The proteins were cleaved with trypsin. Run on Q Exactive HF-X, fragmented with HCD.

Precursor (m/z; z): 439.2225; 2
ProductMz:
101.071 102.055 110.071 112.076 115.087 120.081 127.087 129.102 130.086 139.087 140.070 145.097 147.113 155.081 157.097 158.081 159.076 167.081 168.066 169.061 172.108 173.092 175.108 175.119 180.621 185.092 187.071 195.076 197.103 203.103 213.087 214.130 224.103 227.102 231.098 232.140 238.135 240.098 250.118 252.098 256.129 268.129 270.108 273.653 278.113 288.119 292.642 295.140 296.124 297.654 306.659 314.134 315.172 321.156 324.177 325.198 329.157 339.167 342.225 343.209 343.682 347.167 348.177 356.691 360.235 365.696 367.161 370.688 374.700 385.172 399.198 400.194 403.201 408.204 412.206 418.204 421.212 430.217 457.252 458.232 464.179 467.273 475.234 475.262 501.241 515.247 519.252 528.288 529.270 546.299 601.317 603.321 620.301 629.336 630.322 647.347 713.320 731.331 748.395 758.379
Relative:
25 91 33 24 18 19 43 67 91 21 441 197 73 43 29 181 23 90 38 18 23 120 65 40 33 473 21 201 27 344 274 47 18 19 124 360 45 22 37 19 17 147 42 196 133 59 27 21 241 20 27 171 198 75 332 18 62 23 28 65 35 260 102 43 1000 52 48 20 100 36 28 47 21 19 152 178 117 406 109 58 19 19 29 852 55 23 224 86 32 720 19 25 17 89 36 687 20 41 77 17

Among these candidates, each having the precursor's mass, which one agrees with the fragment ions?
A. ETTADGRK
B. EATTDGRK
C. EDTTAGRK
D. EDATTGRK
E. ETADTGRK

A, i.e. ETTADGRK.

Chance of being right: 99%
Marked peaks: y1 (147.113), y3 (360.235), y4 (475.262), y4^2+ (238.135), y5 (546.299), y5^2+ (273.653), y6 (647.347), y6^2+ (324.177), y7 (748.395), y7^2+ (374.700), b2 (231.098), b7 (731.331), y1-H2O (129.102), y1-NH3 (130.086), y3-H2O (342.225), y3-NH3 (343.209), y4-H2O (457.252), y4-NH3 (458.232), y5-H2O (528.288), y5-NH3 (529.270), y6-H2O (629.336), y6-NH3 (630.322), y6-H2O^2+ (315.172), y7-H2O^2+ (365.696), b2-H2O (213.087), b3-H2O (314.134), b4-H2O (385.172), b7-H2O (713.320), a1 (102.055), a2 (203.103), precursor-H2O^2+ (430.217), internal TA-CO (145.097), internal TA-H2O (155.081), internal AD-CO (159.076), internal TA (173.092), internal AD (187.071), internal GR (214.130), internal TAD-H2O (270.108), internal TAD (288.119), internal DGR (329.157), internal ADGR (400.194)